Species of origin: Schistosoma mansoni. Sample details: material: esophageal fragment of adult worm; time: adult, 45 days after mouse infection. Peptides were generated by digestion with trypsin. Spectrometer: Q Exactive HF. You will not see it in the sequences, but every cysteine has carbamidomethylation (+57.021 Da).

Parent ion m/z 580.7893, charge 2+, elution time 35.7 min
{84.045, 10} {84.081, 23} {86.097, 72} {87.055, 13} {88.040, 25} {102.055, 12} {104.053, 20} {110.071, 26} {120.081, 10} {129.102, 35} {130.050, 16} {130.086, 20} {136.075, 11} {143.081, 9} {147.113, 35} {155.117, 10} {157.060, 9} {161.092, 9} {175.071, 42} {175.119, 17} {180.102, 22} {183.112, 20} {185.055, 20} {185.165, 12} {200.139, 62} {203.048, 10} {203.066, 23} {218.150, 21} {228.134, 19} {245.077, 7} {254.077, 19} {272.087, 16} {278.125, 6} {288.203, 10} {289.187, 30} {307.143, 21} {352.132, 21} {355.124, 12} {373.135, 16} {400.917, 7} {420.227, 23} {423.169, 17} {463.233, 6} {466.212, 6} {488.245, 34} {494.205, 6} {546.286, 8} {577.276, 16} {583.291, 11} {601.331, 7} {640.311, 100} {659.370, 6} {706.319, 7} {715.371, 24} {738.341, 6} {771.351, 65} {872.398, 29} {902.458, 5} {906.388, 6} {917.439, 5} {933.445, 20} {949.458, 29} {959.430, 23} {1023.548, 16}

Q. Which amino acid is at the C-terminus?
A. Lysine, K.

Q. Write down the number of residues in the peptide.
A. Its length is 10 residues.

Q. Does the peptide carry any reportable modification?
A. No, there is none to report.

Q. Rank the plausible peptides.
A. NLNLENGVCK
Match confidence: 0.99

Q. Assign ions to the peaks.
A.
84.045 → immonium E-H2O
84.081 → immonium K-NH3
86.097 → immonium L/I
87.055 → a1
102.055 → immonium E
129.102 → y1-H2O
130.086 → y1-NH3
147.113 → y1
200.139 → a2
228.134 → b2
307.143 → y2
463.233 → y4
577.276 → y5
706.319 → y6
738.341 → b7-NH3
933.445 → y8
Apparently also in the isolation window: DSSTMGYMAAK/2 at m/z 581.25, with b2 203.066, y2 218.150, y3 289.187, y4 420.227, y5 583.291, y6 640.311, y7 771.351, y8 872.398, y9 959.430